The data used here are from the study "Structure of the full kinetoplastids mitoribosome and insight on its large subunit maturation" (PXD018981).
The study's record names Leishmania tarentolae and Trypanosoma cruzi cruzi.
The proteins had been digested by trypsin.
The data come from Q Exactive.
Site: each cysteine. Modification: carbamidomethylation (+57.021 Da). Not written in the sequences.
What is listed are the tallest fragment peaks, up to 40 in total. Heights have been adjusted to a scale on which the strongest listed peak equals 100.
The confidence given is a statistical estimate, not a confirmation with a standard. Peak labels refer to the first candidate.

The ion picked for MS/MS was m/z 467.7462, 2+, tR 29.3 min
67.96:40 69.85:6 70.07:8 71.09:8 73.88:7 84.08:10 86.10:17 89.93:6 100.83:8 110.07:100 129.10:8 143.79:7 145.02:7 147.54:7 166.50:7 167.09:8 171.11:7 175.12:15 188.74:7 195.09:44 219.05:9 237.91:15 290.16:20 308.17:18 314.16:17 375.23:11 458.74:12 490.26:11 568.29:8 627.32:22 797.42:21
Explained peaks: 175.12 [y1 +R]; 375.23 [y3 +LS]; 490.26 [y4 +D]; 627.32 [y5 +H]; 314.16 [y5++]; 797.42 [y7 +GL]; 195.09 [b2 +HG]; 308.17 [b3 +L]; 290.16 [b3-H2O]; 167.09 [a2]; 458.74 [parent-H2O++]; 171.11 [GL internal]; 86.10 [immonium L/I]; 110.07 [immonium H]
Top candidate: HGLHDLSR
How sure: 0.99
PTMs: none
Elemental formula: C39H63N15O12
Monoisotopic mass: 933.4781 Da
Precursor mass error: -0.2 ppm
Matched intensity: 66%
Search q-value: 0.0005
From protein: Uncharacterized protein (ECC02_003637, A0A7J6YBB4)
Location: 398-405
Measured neutral mass: 933.478 Da
Order taken from the database: L6-S7